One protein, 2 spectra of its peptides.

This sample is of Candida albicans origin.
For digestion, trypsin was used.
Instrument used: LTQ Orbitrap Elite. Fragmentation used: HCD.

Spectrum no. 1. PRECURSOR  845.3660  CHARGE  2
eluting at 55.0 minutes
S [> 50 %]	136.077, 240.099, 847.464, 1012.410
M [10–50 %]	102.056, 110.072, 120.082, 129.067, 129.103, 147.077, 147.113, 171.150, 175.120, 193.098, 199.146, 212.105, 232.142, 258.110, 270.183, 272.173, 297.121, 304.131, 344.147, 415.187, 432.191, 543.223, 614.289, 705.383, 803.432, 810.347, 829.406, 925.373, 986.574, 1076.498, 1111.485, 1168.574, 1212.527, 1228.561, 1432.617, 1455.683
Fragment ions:
* 102.056 = a1
* 129.103 = y1-H2O
* 136.077 = imm Y
* 147.113 = y1
* 240.099 = b2-H2O
* 258.110 = b2
* 297.121 = b3-H2O
* 810.347 = y7
* 925.373 = y8
* 1012.410 = y9
* 1111.485 = y10
* 1212.527 = y11
* 1432.617 = y13
Possible peptides: {"EQGYTVSDC[Carbamidomethyl]TAEAMK": "secure"}

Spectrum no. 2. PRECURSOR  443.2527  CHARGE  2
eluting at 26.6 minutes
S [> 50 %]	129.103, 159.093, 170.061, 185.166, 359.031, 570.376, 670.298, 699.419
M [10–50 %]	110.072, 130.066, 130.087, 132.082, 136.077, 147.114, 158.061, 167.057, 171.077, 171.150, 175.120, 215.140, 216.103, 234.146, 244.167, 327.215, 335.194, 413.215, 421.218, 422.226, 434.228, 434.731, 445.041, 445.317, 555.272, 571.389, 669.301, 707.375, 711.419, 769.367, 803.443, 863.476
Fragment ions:
* 129.103 = y1-H2O
* 130.087 = y1-NH3
* 147.114 = y1
* 159.093 = imm W
* 244.167 = y2
* 327.215 = int(AVR)
* 434.731 = parent-NH3^2
* 570.376 = y5
* 699.419 = y6
Possible peptides: {"WEAVRPK": "secure"}

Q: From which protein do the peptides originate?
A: Lanosterol synthase (ERG7, Q04782).

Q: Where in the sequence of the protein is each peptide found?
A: WEAVRPK (300-306), EQGYTVSDCTAEAMK (443-457).

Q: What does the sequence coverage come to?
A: Of the 728 residues in the protein, the peptides cover 22, or 3%.